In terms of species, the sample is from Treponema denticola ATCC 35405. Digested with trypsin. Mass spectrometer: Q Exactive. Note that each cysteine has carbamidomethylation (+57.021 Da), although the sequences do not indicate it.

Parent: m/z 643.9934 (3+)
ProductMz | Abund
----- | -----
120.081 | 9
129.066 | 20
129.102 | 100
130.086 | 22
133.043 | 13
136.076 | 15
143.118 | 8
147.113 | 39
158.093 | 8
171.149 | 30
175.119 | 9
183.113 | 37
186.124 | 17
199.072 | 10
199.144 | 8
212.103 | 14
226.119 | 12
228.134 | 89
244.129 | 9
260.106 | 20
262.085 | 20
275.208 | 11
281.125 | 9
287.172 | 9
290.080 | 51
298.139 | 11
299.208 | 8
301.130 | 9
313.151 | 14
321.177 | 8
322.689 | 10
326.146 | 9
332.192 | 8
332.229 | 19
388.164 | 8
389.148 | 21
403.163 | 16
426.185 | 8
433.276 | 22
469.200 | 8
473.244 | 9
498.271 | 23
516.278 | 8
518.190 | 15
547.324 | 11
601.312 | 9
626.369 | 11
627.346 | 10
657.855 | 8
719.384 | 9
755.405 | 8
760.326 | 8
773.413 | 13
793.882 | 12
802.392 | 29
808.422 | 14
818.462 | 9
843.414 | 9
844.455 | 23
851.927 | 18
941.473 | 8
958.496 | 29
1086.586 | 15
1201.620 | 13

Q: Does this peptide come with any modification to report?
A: No reportable modification.

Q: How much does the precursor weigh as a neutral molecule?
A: 1928.958 Da, where the mass equals 3 times (m/z − 1.00728).

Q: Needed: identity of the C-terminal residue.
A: Lysine (K)

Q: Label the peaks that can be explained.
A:
y1-H2O: 129.10
b3: 228.13
internal CE: 290.08
y1: 147.11
internal VV-CO: 171.15
y14 2+: 802.39
y9: 958.50
internal PNTGK: 498.27
y8: 844.46
y1-NH3: 130.09
y4: 433.28
internal VCE: 389.15
internal VC: 260.11
b2: 129.07
internal CE-CO: 262.09
y3: 332.23
y15 2+: 851.93
internal GK: 186.12
internal CEL: 403.16
y10: 1086.59
internal CELD: 518.19
internal PNT: 313.15
internal PN: 212.10
immonium C(cam): 133.04
y7: 773.41
y11: 1201.62
y14-NH3 2+: 793.88
y2: 275.21
y5: 547.32
internal AEP: 298.14
y6-H2O: 626.37
y6-NH3: 627.35
y6 2+: 322.69
internal DK: 244.13
y15-NH3 2+: 843.41
internal TGK: 287.17
y11 2+: 601.31
internal VV: 199.14
y9-NH3: 941.47
y7-H2O: 755.41
y12 2+: 657.86

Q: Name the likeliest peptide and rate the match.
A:
1. GAVVCELDKNAEPNTGKK, 99%

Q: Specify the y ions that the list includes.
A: y1, y2, y3, y4, y5, y6, y7, y8, y9, y10, y11, y12, y14 and y15.

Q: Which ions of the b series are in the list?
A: b2 and b3.

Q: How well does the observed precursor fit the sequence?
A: Taking 643.9948 as the calculated m/z, the error equals -2.2 ppm.